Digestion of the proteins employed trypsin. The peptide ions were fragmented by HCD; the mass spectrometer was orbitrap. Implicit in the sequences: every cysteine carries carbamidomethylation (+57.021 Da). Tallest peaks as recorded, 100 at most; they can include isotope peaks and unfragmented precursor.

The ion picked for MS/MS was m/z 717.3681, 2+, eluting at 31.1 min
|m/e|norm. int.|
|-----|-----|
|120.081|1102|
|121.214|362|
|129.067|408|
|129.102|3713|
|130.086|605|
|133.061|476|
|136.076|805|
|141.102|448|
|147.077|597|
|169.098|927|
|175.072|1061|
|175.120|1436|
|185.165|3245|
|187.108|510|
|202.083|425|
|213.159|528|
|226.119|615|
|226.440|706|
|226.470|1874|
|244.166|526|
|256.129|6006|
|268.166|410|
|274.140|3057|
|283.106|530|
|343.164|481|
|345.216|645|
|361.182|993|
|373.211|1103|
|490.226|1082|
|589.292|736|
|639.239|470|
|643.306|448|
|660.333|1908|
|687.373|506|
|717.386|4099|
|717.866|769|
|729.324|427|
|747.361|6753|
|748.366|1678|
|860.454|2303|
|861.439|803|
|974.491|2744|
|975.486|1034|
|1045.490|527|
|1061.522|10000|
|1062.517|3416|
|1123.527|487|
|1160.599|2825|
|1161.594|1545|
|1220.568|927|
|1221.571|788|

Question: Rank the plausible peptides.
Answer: SSVVSNLSAVEADR (high)

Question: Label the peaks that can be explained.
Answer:
ion	m/z
a2	147.077
int. SV-H2O	169.098
b2	175.072
y1	175.120
int. SV	187.108
int. SN	202.083
b3-H2O	256.129
b3	274.140
a4	345.216
y3	361.182
b4	373.211
y4	490.226
y5	589.292
y6-NH3	643.306
y6	660.333
b7	687.373
y7	747.361
y7 iso1	748.366
y8	860.454
y9	974.491
y9 iso1	975.486
y10	1061.522
y10 iso1	1062.517
y11	1160.599
y11 iso1	1161.594

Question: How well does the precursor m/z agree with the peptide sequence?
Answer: The mass error is +4.1 ppm, as the calculated m/z is 717.3652.

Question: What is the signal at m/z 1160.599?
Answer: Identity of m/z 1160.599: y11 - the last 11 residues (VSNLSAVEADR), charge 1+.

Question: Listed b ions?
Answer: b2, b3, b4 and b7.

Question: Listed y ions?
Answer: y1, y3, y4, y5, y6, y7, y8, y9, y10 and y11.